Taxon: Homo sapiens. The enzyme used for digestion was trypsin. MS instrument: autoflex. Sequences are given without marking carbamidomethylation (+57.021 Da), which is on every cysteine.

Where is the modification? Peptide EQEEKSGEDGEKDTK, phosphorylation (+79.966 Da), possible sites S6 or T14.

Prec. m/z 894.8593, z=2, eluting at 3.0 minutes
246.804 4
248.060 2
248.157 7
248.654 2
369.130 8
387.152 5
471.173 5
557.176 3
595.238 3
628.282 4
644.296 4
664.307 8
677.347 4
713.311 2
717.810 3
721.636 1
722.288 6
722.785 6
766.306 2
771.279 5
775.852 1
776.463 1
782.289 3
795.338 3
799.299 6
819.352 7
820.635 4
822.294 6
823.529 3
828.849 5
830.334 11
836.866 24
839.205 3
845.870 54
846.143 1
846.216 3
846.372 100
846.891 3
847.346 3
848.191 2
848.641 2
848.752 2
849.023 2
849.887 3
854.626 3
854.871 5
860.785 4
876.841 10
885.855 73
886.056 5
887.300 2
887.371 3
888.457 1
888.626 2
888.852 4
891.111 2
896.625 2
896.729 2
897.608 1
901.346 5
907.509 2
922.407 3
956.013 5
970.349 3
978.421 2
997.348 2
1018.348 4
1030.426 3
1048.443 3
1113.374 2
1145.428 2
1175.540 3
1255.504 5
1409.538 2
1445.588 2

Site = S6; peptide = EQEEKS[Phospho]GEDGEKDTK. Take y2 at 248.157, y6 at 677.347 and b13^2 at 771.279: this evidence fits S6 and not T14.

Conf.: 0.99
Assigned peaks:
248.16 → y2
387.15 → b3
644.30 → b5
677.35 → y6
713.31 → b6-H3PO4
722.29 → b13-H3PO4^2
722.79 → b13-H3PO4^2 M+1
766.31 → y13^2
771.28 → b13^2
830.33 → y14^2
845.87 → precursor-H3PO4^2
846.37 → precursor-H3PO4^2 M+1
885.86 → precursor-H2O^2
978.42 → y9
997.35 → b8
1145.43 → y10
1175.54 → y11-H3PO4
1255.50 → y11-H2O
1409.54 → b12-NH3